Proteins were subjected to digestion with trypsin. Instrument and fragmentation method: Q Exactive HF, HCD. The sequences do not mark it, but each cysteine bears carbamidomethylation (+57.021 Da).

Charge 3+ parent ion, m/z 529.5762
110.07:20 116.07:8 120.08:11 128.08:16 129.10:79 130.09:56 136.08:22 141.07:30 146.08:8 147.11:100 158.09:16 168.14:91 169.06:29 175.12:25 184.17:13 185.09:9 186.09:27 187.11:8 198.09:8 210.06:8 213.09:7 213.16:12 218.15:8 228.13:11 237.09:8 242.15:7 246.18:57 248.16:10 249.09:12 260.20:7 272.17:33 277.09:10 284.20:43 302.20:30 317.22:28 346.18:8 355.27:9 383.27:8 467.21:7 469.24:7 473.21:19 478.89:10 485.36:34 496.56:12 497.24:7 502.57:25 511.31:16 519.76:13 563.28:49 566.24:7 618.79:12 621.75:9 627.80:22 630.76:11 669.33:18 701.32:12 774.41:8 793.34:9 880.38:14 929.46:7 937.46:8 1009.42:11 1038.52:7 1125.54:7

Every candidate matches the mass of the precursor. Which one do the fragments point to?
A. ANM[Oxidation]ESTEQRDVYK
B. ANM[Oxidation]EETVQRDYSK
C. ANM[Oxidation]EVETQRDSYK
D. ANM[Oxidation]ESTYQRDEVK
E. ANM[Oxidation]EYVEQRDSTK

Option D: ANM[Oxidation]ESTYQRDEVK. The b and y ions that match come to 10 for A, 6 for B, 6 for C, 12 for D and 7 for E.

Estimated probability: 0.99
Annotated peaks:
* 129.10 = y1-H2O
* 130.09 = y1-NH3
* 136.08 = imm. Y
* 147.11 = y1
* 158.09 = a2
* 169.06 = b2-NH3
* 186.09 = b2
* 246.18 = y2
* 469.24 = y7++
* 519.76 = y8++
* 563.28 = y9++
* 618.79 = y10-H2O++
* 627.80 = y10++
* 701.32 = y11++
* 774.41 = y6
* 937.46 = y7
* 1038.52 = y8
* 1125.54 = y9